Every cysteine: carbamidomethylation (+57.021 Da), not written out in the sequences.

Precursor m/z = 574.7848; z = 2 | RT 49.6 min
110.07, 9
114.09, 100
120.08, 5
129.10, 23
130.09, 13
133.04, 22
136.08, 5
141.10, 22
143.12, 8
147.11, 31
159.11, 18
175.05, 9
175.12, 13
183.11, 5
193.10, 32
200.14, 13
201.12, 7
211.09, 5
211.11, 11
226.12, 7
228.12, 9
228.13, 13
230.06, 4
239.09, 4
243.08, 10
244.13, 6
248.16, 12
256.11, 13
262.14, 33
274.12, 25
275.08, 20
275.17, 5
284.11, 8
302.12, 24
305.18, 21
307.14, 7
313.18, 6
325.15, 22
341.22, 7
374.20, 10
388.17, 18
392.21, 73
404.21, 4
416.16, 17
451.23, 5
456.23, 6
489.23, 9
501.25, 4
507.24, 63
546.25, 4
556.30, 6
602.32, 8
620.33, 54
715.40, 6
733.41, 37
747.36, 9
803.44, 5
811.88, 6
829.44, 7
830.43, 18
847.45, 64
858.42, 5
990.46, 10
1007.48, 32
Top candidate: (+42.01)-VCNLIDSGTK
P(correct): 0.99
Alternatives: none
Mods: acetylation on the N-terminus; Mass error: +0.6 ppm; Matched intensity: 70%; Bond coverage: 9 of 9; Observed mass: 1147.555 Da; Stretches of unproven order: none
Assigned peaks: 114.09 [a1], 129.10 [y1-H2O], 130.09 [y1-NH3], 133.04 [immonium C(cam)], 147.11 [y1], 200.14 [NL-CO internal], 228.13 [NL internal], 248.16 [y2], 274.12 [a2], 275.08 [CN internal], 284.11 [b2-H2O], 302.12 [b2], 305.18 [y3], 341.22 [NLI internal], 374.20 [y4-H2O], 388.17 [a3], 392.21 [y4], 416.16 [b3], 489.23 [y5-H2O], 501.25 [CNLI internal], 507.24 [y5], 602.32 [y6-H2O], 620.33 [y6], 715.40 [y7-H2O], 733.41 [y7], 829.44 [y8-H2O], 830.43 [y8-NH3], 847.45 [y8], 990.46 [y9-NH3], 1007.48 [y9]

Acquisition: Sample organism: Homo sapiens. Experimental condition: clinical group: histologically normal; time: adult; material: kidney; extract: SDS-PAGE gel protein fractionation; method: gel fractionation, LTQ Orbitrap Elite; fraction: 21. The digest was prepared with trypsin. Fragment ions were generated by HCD.